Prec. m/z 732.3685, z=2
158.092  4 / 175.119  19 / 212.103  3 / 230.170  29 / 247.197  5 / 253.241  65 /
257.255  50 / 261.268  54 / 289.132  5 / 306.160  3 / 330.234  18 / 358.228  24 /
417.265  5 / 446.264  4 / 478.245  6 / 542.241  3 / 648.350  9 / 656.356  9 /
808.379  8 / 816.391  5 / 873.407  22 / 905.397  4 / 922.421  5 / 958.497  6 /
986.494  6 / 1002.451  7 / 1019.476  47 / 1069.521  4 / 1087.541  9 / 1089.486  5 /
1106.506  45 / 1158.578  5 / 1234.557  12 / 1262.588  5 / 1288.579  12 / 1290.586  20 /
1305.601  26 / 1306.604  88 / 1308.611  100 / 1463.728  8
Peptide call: [+229.1629]-QSPNC[+57.0215]GLTAMR [99%]
Mods: a TMT 6/10/11-plex tag on the N-terminus and carbamidomethylation on C5; Share of listed intensity explained: 42%; Bond coverage: 10 of 10; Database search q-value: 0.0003; Measured neutral mass: 1462.722 Da; Stretches of unproven order: none
Peak identities:
y1: 175.119
y2: 306.160
y4: 478.245
y6: 648.350
y7: 808.379
y8: 922.421
y9: 1019.476
y10: 1106.506
b1: 358.228
b4: 656.356
b5: 816.391
b6: 873.407
b7: 986.494
b8: 1087.541
b9: 1158.578
y1-NH3: 158.092
y2-NH3: 289.132
y8-NH3: 905.397
y9-NH3: 1002.451
y10-NH3: 1089.486
b8-H2O: 1069.521
a1: 330.234
a2: 417.265
a7: 958.497
parent: 1463.728
int(PNC[+57.0215]GL): 542.241
whole tag: 230.170

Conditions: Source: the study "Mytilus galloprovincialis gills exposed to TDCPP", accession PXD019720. The sample was obtained from Mytilus galloprovincialis. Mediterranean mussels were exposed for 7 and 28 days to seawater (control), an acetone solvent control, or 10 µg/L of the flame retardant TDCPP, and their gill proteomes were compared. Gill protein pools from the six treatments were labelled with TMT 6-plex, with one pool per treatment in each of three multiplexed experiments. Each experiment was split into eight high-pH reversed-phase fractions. Sample details: run type: fraction series; material: gills; mixed conditions: control, solvent control (acetone) and TDCPP 10 µg/L at 7 and 28 days; extract: high pH reversed-phase peptide fraction; fraction: fraction 5. Protease used: trypsin. The experiment used LTQ Orbitrap Elite as its mass spectrometer.